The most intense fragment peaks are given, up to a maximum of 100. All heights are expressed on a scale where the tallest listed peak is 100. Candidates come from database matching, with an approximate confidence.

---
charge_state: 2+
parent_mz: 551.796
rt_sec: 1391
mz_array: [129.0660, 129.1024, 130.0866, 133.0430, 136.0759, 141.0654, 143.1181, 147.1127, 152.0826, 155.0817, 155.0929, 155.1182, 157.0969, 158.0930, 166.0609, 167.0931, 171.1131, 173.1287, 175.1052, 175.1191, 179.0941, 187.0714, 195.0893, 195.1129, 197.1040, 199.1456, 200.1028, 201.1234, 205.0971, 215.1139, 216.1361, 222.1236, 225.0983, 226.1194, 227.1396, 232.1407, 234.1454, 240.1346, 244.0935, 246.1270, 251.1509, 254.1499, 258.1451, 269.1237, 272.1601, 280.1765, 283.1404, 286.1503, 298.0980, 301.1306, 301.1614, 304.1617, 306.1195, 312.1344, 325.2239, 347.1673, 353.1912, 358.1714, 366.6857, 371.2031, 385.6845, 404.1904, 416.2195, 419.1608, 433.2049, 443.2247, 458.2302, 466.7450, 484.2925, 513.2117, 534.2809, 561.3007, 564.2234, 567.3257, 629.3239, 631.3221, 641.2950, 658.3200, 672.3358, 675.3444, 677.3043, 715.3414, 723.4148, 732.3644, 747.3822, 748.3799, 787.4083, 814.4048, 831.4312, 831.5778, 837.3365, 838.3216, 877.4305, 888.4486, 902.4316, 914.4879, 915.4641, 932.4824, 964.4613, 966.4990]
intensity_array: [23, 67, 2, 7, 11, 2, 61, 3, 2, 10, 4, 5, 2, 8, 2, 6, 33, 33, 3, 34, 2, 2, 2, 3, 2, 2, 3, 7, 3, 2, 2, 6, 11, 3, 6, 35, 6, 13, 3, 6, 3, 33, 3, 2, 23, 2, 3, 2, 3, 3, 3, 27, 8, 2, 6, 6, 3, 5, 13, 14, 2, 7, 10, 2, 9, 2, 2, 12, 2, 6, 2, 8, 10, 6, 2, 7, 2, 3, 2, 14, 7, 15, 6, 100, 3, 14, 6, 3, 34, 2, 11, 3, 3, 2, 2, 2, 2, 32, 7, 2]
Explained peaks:
* 175.1191 = y1 +R
* 304.1617 = y2 +E
* 433.2049 = y3 +E
* 561.3007 = y4 +K
* 675.3444 = y5 +N
* 732.3644 = y6 +G
* 366.6857 = y6^2+
* 831.4312 = y7 +V
* 416.2195 = y7^2+
* 932.4824 = y8 +T
* 466.7450 = y8^2+
* 171.1131 = b2 +GL
* 272.1601 = b3 +T
* 158.0930 = y1-17
* 286.1503 = y2-18
* 658.3200 = y5-17
* 715.3414 = y6-17
* 358.1714 = y6-17^2+
* 814.4048 = y7-17
* 458.2302 = y8-17^2+
* 254.1499 = b3-18
* 143.1181 = a2
* 129.1024 = internal VG-28
* 157.0969 = internal VG
* 173.1287 = internal TV-28
* 201.1234 = internal TV
* 240.1346 = internal KE-18
* 258.1451 = internal KE
Possible identities: {"GLTVGNKEER": 0.99}
Chemical formula: C45H79N15O17; Calculated monoisotopic mass: 1101.5778 Da; Share of listed intensity explained: 63%; Source protein: Oligopeptide/dipeptide ABC transporter, periplasmic peptide-binding protein (TDE_0398, Q73QP5); Position in protein: 462-471

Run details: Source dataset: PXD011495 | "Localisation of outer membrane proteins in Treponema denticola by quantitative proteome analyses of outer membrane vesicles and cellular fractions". The sample is from Treponema denticola ATCC 35405. Experimental condition: strain: ATCC 35405. The digesting enzyme was trypsin. MS/MS acquired on Q Exactive.